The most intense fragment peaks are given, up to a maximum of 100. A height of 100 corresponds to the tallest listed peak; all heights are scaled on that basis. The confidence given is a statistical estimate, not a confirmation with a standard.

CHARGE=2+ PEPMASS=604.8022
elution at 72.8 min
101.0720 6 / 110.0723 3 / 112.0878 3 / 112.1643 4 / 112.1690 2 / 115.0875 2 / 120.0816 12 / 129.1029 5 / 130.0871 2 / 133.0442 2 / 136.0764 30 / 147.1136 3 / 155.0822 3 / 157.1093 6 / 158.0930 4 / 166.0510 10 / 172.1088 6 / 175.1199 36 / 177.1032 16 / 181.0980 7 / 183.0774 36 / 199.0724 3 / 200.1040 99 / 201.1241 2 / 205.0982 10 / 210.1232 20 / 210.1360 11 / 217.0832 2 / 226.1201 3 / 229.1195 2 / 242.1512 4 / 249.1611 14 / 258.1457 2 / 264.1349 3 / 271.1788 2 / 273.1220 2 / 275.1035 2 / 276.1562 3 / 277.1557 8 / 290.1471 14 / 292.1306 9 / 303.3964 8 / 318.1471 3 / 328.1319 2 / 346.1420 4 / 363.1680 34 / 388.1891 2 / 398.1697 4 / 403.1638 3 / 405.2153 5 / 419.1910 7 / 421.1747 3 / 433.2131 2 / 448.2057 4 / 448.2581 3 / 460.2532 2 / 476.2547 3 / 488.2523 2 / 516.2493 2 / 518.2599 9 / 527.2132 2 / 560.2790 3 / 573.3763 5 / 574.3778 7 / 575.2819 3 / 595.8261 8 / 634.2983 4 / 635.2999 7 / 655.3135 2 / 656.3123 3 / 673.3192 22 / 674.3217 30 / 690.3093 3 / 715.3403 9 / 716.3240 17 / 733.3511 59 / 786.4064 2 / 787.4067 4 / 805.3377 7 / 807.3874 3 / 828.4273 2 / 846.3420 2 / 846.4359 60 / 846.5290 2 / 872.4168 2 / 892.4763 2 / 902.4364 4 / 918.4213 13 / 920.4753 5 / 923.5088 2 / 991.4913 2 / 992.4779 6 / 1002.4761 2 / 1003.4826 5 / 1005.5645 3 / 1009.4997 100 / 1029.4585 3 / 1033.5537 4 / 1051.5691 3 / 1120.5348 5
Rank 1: AQYLQSVEDR
Certainty: firm
Mods: none
Calculated monoisotopic mass: 1207.5833 Da
Error: +5.4 ppm
Intensity explained: 69%
Bonds covered: 7 of 9
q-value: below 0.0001
From protein: Succinate dehydrogenase [ubiquinone] iron-sulfur subunit, mitochondrial (SdhB, P21914)
Residues: 177-186
Protein's organism: Drosophila melanogaster
Stretches of unproven order: A1-Q2, Q5-S6
Ion assignments:
101.0720: imm Q
112.0878: imm R-NH3
136.0764: imm Y
157.1093: y1-H2O+
158.0930: y1-NH3+
172.1088: a2+
175.1199: y1+
183.0774: b2-NH3+
200.1040: b2+
201.1241: internal-VE-CO
229.1195: internal-VE
242.1512: internal-LQ
249.1611: internal-YL-CO
264.1349: internal-QY-CO
273.1220: y2-NH3+
277.1557: internal-YL
290.1471: y2+
292.1306: internal-QY
346.1420: b3-NH3+
363.1680: b3+
405.2153: internal-QYL
419.1910: y3+
448.2581: a4+
476.2547: b4+
518.2599: y4+
560.2790: y9-H2O++
674.3217: b6-NH3+
715.3403: y6-H2O+
716.3240: y6-NH3+
733.3511: y6+
828.4273: y7-H2O+
846.4359: y7+
902.4364: b8-NH3+
991.4913: y8-H2O+
992.4779: y8-NH3+
1009.4997: y8+
1120.5348: y9-NH3+

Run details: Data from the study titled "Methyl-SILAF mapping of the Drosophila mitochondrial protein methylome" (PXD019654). Source species: Drosophila melanogaster. Digest: trypsin. Precursor fragmentation: HCD.